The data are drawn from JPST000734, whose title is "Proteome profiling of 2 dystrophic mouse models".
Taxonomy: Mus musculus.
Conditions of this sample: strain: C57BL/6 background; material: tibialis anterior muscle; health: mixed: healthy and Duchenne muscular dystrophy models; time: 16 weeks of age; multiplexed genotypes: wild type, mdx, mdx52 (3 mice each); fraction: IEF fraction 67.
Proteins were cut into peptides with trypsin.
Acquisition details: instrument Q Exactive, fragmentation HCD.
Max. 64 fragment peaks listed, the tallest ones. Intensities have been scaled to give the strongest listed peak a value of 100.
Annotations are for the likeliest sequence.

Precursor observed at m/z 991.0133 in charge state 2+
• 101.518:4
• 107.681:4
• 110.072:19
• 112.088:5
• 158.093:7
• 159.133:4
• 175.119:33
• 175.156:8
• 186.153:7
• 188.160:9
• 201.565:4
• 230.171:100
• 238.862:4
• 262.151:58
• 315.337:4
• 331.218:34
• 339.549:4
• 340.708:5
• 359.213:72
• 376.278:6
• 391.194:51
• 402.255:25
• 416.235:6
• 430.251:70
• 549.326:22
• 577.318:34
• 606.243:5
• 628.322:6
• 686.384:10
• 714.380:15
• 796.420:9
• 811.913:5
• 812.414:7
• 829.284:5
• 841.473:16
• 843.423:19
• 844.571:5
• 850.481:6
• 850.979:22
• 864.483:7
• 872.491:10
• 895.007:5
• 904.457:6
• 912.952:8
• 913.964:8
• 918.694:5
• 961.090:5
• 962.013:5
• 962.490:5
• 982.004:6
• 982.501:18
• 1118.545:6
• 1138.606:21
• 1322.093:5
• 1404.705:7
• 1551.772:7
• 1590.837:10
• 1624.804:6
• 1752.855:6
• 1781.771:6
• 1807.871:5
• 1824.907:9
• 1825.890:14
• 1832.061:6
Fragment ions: 175.12 [y1 +R], 262.15 [y2 +S], 391.19 [y3 +E], 1138.61 [y7], 1404.71 [y9 +HE], 1551.77 [y10 +F], 811.91 [y11(2+) +A], 359.21 [b1 +[TMT6plex]-E], 430.25 [b2 +A], 577.32 [b3 +F], 714.38 [b4 +H], 843.42 [b5 +E], 1118.55 [b7 +FQ], 1590.84 [b9 +K[TMT6plex]D], 158.09 [y1-NH3], 331.22 [a1], 402.26 [a2], 549.33 [a3], 686.38 [a4], 982.00 [precursor-H2O(2+)], 982.50 [precursor-NH3(2+)], 110.07 [imm. H], 112.09 [imm. R-NH3], 230.17 [tag ion], 812.41 [y11(2+) 13C]
Proposed peptide: [TMT6plex]-EAFHEFQK[TMT6plex]DESR - secure, 99%
PTMs: a TMT 6/10/11-plex tag on the N-terminus and a TMT 6/10/11-plex tag on K8; Formula: C82[13C]8H135N21[15N]2O27; Calculated monoisotopic mass: 1980.0107 Da; Precursor error: +0.7 ppm; Share of listed intensity explained: 71%; Bonds covered: 9 of 11; Protein match: Phosphorylase b kinase regulatory subunit beta (Phkb, Q7TSH2); Location: 1022-1033; Taxon: Mus musculus; Observed mass: 1980.012 Da; Residues the ladder does not order: F6-Q7, K8-D9